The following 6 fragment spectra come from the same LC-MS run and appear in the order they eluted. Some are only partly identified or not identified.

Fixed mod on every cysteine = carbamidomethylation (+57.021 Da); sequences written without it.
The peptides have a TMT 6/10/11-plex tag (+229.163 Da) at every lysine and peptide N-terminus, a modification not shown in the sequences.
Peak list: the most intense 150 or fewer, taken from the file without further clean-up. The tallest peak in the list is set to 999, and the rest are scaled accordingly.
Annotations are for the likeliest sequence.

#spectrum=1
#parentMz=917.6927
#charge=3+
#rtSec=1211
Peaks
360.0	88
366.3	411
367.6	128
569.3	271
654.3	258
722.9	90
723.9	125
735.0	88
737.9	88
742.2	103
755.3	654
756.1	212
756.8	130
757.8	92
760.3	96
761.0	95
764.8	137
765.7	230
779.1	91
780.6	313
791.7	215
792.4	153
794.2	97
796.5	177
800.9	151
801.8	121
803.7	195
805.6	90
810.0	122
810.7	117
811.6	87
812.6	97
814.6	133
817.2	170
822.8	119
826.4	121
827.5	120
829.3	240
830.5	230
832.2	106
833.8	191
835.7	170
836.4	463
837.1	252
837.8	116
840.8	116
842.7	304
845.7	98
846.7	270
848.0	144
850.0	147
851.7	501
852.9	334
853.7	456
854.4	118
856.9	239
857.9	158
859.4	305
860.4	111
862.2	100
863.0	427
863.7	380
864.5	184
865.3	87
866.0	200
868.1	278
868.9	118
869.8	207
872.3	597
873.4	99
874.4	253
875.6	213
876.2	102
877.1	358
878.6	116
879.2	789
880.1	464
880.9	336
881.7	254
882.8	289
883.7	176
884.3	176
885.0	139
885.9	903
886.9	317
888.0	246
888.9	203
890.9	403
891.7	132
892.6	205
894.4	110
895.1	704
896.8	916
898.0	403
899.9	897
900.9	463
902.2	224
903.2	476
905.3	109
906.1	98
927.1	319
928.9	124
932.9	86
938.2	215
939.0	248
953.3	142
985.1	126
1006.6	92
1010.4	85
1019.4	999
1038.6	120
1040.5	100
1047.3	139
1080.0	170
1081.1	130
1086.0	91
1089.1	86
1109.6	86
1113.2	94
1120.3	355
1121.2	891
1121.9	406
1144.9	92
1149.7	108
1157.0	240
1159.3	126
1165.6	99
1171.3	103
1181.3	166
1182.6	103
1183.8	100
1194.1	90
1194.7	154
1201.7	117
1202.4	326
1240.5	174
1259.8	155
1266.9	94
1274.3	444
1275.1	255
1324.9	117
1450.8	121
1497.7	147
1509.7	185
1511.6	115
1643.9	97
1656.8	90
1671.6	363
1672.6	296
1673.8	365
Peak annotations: none made
Best hit: unknown

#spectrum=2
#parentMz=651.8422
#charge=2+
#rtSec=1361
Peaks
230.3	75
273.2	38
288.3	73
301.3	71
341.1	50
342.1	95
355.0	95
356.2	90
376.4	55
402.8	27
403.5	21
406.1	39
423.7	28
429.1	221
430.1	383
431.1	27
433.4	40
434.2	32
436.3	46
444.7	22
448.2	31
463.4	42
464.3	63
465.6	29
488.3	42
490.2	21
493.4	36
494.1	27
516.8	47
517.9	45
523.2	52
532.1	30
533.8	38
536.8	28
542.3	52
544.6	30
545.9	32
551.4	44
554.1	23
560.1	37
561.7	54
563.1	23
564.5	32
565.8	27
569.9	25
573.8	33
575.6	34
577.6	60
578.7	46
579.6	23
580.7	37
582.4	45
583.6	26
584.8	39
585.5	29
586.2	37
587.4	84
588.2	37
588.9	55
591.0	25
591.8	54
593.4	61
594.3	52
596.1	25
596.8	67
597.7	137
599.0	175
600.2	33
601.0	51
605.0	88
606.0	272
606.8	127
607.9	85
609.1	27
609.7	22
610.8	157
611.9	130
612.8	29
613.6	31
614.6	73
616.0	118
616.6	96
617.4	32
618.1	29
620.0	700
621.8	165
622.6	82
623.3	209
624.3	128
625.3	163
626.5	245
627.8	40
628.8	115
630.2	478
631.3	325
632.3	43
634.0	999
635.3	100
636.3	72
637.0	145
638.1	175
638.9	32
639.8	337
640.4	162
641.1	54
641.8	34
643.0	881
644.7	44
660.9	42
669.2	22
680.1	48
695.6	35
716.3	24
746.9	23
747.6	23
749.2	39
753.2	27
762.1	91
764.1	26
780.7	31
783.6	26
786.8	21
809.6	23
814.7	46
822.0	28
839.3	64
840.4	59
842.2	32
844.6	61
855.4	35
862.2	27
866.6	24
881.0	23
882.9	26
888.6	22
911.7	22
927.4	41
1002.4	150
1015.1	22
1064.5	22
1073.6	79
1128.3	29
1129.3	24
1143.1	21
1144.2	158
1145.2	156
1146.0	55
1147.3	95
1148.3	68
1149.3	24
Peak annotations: a1 at 273.2, b1 at 301.3, y1 at 376.4, a2 at 436.3, y2 at 463.4, b2 at 464.3, b3 at 551.4, y3 at 623.3, precursor-H2O 2+ at 643.0, b6 at 927.4, y6 at 1002.4
Best hit: AYSECSK (weak, 40%); alternatively anything else (weak, 60%)

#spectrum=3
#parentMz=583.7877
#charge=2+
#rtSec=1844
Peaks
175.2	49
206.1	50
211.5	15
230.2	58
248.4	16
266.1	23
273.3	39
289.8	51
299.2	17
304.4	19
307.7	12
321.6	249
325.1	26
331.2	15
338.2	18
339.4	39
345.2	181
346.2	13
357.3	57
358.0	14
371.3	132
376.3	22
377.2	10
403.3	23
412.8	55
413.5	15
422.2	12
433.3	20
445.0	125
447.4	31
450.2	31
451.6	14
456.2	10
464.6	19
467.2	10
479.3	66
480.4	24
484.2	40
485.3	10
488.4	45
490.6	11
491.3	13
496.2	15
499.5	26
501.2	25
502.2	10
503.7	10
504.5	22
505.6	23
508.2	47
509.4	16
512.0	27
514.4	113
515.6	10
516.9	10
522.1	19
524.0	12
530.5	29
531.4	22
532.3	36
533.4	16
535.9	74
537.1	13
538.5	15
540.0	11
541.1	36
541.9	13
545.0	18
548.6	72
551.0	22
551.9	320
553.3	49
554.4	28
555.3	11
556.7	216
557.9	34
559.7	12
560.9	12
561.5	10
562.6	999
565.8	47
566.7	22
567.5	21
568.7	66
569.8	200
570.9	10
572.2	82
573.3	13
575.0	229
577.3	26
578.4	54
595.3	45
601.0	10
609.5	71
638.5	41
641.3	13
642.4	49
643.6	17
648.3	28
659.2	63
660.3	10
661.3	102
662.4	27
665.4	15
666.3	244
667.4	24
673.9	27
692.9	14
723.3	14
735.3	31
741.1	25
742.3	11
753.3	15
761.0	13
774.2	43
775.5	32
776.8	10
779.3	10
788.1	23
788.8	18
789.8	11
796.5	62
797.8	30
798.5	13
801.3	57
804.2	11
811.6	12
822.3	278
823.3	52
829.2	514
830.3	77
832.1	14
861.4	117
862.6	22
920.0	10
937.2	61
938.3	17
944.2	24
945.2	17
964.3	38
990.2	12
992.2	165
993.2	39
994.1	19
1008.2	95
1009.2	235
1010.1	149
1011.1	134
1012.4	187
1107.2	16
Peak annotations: y1 at 175.2, b1 at 345.2, y3 at 501.2, y3 M+1 at 502.2, b2 at 508.2, b2 M+1 at 509.4, y4 at 572.2, y4 M+1 at 573.3, precursor-H2O 2+ at 575.0, b3-H2O at 577.3, b3 at 595.3, b4-H2O at 648.3, y5 at 659.2, y5 M+1 at 660.3, b4 at 666.3, b4 M+1 at 667.4, y6 at 822.3, y6 M+1 at 823.3, b5 at 829.2, b5 M+1 at 830.3, b6 at 992.2, b6 M+1 at 993.2
Best hit: DYSAYYR (strong, 85%); alternatively anything else (very weak, 15%)
Chemical formula: C51[13C]4H76N11[15N]O16; Calculated monoisotopic mass: 1165.5607 Da; Protein: Keratin, type I cytoskeletal 20 (KRT20, P35900)

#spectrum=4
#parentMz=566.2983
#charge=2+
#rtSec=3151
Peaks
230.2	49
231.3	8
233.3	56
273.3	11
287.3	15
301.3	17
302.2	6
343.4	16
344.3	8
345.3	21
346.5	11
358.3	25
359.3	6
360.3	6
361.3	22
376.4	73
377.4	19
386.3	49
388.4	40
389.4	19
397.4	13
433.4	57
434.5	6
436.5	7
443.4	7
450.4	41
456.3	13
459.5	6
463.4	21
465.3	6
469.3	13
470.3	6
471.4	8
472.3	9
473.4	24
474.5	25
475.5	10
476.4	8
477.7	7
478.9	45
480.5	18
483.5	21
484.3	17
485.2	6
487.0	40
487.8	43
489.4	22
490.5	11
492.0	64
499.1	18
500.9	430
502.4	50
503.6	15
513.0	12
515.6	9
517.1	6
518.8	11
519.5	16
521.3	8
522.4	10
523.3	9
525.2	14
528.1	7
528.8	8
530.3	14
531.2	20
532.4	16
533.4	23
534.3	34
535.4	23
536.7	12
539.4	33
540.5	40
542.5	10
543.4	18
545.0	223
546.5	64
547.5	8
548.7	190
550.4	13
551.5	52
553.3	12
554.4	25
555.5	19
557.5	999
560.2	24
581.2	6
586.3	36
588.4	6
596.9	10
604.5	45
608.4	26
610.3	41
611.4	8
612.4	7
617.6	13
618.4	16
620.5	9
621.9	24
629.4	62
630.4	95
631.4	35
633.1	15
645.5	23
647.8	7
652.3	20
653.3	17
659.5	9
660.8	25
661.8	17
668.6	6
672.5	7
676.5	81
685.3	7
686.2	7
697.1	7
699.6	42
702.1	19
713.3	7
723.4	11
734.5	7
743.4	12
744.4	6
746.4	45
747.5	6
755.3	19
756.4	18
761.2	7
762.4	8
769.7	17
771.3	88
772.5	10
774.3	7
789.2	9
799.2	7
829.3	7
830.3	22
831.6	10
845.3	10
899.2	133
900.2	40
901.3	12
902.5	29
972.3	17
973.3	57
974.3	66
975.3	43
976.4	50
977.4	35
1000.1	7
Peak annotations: none made
Best hit: no peptide assigned

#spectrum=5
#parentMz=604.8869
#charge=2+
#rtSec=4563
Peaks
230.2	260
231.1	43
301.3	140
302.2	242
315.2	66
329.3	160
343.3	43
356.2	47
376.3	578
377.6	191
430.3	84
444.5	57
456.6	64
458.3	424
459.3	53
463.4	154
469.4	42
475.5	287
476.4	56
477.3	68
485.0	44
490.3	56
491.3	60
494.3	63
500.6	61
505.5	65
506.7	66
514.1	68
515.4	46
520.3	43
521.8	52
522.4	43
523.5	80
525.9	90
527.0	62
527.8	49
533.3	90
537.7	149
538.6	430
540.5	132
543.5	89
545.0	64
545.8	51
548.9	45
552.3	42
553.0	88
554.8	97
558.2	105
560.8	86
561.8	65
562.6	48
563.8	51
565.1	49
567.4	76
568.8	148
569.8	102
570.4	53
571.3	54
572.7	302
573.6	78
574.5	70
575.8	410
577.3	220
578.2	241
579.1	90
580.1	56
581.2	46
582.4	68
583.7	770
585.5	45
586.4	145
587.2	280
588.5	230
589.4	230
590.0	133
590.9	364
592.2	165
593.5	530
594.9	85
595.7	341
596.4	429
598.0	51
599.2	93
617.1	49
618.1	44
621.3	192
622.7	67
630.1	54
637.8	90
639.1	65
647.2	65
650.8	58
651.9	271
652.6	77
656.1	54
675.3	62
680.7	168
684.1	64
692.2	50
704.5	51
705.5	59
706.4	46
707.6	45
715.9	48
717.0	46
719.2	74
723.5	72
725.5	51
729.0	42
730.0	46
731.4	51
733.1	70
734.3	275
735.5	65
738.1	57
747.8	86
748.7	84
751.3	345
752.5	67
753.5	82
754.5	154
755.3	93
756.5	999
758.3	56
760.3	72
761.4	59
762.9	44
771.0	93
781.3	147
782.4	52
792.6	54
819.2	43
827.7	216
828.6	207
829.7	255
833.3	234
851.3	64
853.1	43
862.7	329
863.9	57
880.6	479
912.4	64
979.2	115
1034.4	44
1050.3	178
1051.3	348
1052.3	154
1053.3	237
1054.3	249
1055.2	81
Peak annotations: none made
Best hit: unknown

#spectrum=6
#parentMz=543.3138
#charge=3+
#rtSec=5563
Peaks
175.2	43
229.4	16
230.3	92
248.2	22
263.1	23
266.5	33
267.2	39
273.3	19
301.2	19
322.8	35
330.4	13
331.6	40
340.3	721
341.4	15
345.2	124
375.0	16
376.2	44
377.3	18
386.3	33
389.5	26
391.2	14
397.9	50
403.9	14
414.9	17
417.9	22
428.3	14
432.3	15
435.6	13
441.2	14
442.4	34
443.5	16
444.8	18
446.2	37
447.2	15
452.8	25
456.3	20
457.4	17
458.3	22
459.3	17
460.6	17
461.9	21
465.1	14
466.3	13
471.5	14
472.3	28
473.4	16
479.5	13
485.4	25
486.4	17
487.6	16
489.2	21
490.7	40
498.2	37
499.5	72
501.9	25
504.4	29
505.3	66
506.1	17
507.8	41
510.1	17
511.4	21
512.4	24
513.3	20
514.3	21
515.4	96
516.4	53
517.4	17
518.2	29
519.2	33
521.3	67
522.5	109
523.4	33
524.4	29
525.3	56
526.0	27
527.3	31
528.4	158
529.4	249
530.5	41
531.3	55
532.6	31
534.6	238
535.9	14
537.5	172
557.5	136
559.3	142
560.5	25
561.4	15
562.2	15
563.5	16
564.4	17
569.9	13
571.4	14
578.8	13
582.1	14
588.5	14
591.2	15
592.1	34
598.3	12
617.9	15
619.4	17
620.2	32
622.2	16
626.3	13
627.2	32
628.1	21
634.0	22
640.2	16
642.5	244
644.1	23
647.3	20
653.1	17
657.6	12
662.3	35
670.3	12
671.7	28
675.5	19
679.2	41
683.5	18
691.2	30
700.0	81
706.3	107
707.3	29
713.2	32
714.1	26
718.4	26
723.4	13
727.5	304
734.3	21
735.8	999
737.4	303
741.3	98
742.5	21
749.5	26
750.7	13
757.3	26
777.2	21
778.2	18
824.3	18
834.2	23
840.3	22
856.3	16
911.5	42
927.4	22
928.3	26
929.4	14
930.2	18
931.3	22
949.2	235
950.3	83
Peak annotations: y3 2+ at 340.3, b1 at 345.2, b2 at 446.2, b2 M+1 at 447.2, y2-NH3 at 515.4, precursor-H2O 3+ at 537.5, b3 at 559.3, b3 M+1 at 560.5, y8 2+ at 642.5, b4 at 706.3, b4 M+1 at 707.3, b8 2+ at 727.5, b6 at 949.2, b6 M+1 at 950.3
Best hit: DTLFQDFKR (moderate, 80%); alternatively anything else (very weak, 20%)

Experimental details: This one is from Homo sapiens. Recorded for this sample: run type: fraction series; material: hiPSC-derived pancreatic endocrine cells and adult pancreatic islets (mixed in TMT pool); extract: basic pH reversed-phase peptide fraction. Enzyme: trypsin. Spectra from Orbitrap Fusion, fragmentation method CID. Low-resolution MS/MS; allow 0.5 m/z on fragment masses.